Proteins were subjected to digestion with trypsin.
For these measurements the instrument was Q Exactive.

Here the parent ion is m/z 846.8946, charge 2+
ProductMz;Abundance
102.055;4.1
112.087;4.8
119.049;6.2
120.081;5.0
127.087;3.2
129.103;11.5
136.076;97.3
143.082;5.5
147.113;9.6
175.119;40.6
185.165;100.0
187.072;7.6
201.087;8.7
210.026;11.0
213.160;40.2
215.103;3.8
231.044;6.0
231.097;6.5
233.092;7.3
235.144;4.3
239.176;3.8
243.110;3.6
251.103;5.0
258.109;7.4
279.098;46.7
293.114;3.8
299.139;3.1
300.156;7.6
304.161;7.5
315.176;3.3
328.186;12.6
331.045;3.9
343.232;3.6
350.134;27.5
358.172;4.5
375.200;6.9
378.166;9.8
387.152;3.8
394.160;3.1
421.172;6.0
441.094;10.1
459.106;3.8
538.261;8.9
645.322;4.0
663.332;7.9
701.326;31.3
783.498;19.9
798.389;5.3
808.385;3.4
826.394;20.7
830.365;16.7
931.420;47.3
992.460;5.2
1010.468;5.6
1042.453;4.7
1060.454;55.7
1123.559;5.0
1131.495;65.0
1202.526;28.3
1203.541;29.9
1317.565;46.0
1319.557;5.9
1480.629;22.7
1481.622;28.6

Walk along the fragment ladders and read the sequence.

For precursor m/z 846.8946 and charge 2+: neutral mass 1691.775 Da.

y series, C-terminal residue first, counted from water plus a proton (19.018):
y1 175.119: +156.101 = R
y2 304.161: +129.042 = E
y3 375.200: +71.039 = A
y4 538.261: +163.061 = Y
y5 701.326: +163.065 = Y
y6 830.365: +129.039 = E
y7 931.420: +101.055 = T
y8 1060.454: +129.034 = E
y9 1131.495: +71.041 = A
y10 1202.526: +71.031 = A
y11 1317.565: +115.039 = D
y12 1480.629: +163.064 = Y
Step from the final y ion to the whole peptide (MH+): 212.15 = a gap that fits L/I + V (order open)

Reading the b ions from the N-terminus, with a proton (1.007) as the start:
b2 213.160: +212.153 = a gap that fits L/I + V (order open)
b? 992.460: +779.300 = an unassigned stretch

These singly charged ions give only part of the sequence: <212.153>YDAAETEYYAER.

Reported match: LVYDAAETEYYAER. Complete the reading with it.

- LV: calculated 212.152, observed 212.153
The whole peptide comes to 1691.768 Da, against 1691.775 measured.

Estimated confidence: very strong
Fragment matches: 102.055 -> imm(E), 112.087 -> imm(R-NH3), 136.076 -> imm(Y), 143.082 -> int AA, 175.119 -> y1, 185.165 -> a2, 187.072 -> int DA, 201.087 -> int AE, 213.160 -> b2, 231.097 -> int ET, 251.103 -> int YD-CO, 258.109 -> int DAA, 279.098 -> int YD, 293.114 -> int EY, 304.161 -> y2, 350.134 -> int YDA, 358.172 -> y3-NH3, 375.200 -> y3, 378.166 -> int VYD, 387.152 -> int DAAE, 394.160 -> int TEY, 421.172 -> int YDAA, 538.261 -> y4, 701.326 -> y5, 830.365 -> y6, 931.420 -> y7, 992.460 -> b9, 1042.453 -> y8-H2O, 1060.454 -> y8, 1131.495 -> y9, 1202.526 -> y10, 1317.565 -> y11, 1480.629 -> y12, 1481.622 -> y12 isotope